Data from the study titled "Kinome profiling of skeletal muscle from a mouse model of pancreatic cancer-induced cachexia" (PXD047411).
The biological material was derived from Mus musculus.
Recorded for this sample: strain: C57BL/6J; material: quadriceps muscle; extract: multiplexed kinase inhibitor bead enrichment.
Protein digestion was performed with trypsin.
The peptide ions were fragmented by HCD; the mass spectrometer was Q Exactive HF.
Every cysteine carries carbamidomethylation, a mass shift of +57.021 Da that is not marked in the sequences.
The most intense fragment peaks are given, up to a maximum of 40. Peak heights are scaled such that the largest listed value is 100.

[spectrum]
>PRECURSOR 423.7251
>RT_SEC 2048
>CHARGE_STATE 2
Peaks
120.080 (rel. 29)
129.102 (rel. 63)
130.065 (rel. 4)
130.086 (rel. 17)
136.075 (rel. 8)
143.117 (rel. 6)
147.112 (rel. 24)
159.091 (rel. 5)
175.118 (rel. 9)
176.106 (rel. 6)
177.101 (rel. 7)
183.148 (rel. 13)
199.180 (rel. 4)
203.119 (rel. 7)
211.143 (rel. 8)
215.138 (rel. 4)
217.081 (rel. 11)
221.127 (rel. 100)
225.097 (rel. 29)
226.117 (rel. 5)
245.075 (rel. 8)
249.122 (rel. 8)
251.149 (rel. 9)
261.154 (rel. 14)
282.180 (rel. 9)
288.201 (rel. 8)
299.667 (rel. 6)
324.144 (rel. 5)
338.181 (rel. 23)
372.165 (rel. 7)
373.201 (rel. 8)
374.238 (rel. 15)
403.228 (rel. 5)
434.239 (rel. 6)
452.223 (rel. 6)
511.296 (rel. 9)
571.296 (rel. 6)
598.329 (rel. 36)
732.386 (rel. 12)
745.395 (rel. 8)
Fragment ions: 147.112 y1; 261.154 y2; 374.238 y3; 511.296 y4; 598.329 y5; 299.667 y5++; 745.395 y6; 373.201 y6++; 249.122 b2; 129.102 y1-H2O; 130.086 y1-NH3; 221.127 a2; 225.097 int SH; 251.149 int HL; 338.181 int SHL; 372.165 int FSH; 452.223 int SHLN; 120.080 Imm-F
Interpretation: TFSHLNK
Match probability: 99%
Theoretical neutral mass: 845.4396 Da; Bond coverage: 6 of 6; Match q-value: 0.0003; Protein: Myomesin-1 (Myom1, Q62234); Position in protein: 448-454; Specificity: one end was not made by the enzyme; Residues the ladder does not order: none